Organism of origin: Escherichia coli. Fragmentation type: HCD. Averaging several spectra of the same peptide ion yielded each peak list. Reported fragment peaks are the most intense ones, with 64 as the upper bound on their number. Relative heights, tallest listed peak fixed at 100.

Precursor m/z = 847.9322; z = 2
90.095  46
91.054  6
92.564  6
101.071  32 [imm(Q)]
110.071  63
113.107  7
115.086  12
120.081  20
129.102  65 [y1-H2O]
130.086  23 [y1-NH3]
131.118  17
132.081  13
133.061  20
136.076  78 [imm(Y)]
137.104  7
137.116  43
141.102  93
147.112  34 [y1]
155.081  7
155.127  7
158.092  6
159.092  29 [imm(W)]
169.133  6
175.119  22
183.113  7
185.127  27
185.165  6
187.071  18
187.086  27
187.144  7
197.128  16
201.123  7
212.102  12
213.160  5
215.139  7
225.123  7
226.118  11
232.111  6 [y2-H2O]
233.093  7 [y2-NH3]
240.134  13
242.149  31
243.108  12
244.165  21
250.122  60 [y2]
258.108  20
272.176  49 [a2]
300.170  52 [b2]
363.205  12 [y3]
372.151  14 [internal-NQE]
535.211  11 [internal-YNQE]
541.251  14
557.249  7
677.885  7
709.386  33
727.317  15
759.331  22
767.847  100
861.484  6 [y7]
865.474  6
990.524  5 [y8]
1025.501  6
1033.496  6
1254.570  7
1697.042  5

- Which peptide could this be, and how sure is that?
  LWYNQEKQELICK - 99%